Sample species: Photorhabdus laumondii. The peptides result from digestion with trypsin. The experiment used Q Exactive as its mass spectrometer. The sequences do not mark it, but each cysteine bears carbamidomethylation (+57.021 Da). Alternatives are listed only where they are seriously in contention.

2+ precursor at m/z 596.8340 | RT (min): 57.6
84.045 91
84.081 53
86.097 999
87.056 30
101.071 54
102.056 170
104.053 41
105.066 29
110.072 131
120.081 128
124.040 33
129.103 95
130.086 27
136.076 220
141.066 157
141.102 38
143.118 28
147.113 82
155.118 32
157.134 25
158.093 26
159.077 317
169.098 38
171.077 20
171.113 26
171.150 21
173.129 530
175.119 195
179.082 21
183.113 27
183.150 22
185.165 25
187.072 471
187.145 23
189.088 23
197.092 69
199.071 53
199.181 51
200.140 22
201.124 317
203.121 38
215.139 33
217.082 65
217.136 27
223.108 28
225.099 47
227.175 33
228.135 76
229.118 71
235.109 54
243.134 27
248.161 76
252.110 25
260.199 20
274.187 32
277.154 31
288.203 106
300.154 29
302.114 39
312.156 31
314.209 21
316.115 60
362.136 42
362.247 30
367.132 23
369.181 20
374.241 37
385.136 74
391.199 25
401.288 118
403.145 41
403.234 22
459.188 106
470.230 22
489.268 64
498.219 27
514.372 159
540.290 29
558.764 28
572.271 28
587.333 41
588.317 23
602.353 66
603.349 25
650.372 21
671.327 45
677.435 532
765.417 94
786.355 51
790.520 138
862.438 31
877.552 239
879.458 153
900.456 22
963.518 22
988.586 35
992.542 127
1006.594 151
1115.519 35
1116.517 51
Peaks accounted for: 175.12: y1; 288.20: y2; 401.29: y3; 514.37: y4; 677.44: y5; 790.52: y6; 877.55: y7; 1006.59: y8; 187.07: b2; 316.12: b3; 403.15: b4; 158.09: y1-NH3; 988.59: y8-H2O; 385.14: b4-H2O; 498.22: b5-H2O; 159.08: a2; 588.32: prec-NH3 2+; 173.13: int. SI-CO; 183.11: int. SI-H2O; 189.09: int. ES-CO; 199.07: int. ES-H2O; 199.18: int. LL-CO; 201.12: int. SI; 217.08: int. ES; 227.18: int. LL; 277.15: int. IY; 84.05: imm. E-H2O; 86.10: imm. L/I; 102.06: imm. E; 136.08: imm. Y
Rank 1: GEESIYLLLR
Certainty: high, 99%
Formula: C54H89N13O17; Calculated monoisotopic mass: 1191.6499 Da; Precursor error: +2.9 ppm; Intensity explained: 62%; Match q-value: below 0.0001; Protein match: peptidase Do (GPY51_09035, A0A6L9JHY0); Observed mass: 1191.653 Da